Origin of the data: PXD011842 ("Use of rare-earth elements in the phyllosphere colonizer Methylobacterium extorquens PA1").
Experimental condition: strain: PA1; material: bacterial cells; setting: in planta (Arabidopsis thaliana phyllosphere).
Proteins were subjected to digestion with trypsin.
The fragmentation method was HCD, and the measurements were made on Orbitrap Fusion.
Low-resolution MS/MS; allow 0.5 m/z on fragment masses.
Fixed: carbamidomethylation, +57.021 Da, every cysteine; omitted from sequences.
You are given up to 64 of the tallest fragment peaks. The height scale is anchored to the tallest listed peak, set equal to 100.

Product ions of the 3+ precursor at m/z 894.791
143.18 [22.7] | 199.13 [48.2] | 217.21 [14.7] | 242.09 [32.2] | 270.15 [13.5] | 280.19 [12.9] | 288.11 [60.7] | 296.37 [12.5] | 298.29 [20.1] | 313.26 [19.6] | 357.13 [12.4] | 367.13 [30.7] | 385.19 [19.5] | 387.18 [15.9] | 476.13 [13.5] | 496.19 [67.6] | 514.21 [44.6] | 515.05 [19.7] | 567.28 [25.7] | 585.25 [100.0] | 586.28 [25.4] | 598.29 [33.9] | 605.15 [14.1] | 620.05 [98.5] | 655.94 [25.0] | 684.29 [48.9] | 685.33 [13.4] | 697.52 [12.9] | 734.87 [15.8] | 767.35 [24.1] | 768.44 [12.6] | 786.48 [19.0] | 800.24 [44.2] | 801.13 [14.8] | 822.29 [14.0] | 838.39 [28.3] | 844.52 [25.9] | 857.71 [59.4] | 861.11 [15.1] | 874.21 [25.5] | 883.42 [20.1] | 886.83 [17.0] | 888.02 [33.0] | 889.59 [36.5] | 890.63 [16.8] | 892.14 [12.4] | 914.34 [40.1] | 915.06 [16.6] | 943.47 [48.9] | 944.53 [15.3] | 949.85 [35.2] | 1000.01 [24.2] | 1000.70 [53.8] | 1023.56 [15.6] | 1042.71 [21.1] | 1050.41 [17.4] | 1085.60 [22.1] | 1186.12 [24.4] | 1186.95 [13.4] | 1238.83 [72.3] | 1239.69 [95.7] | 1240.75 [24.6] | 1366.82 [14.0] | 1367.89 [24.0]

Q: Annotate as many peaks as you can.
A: 199.13: b2 | 270.15: a3 | 280.19: b3-H2O | 298.29: b3 | 357.13: a4 | 367.13: b4-H2O | 385.19: b4 | 496.19: b5-H2O | 514.21: b5 | 515.05: b5+i | 567.28: b6-H2O | 585.25: b6 | 586.28: b6+i | 598.29: y6 | 620.05: y12²⁺ | 684.29: b7 | 685.33: b7+i | 697.52: y7 | 734.87: y15²⁺ | 767.35: b8-H2O | 768.44: b8-H2O+i | 800.24: y16²⁺ | 838.39: b9-H2O | 844.52: y8 | 857.71: y17²⁺ | 914.34: y18²⁺ | 943.47: y9 | 944.53: y9+i | 949.85: y19²⁺ | 1000.01: y20²⁺ | 1042.71: y10 | 1238.83: y12 | 1366.82: y14

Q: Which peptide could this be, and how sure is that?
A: [Gln->pyro-Glu]-QSVSEAVTALDMTGAPVVVFVHAGTGR
Confidence: 99%

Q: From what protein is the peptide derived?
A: Ribosome hibernation promoting factor (raiA, A0A1S1P060), residues 154 to 180.

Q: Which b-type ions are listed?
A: b2, b3, b4, b5, b6 and b7.

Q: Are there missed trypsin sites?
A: None.

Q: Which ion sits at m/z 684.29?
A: At m/z 684.29 the ion is b7, which denotes the first 7 residues (QSVSEAV), charge 1+.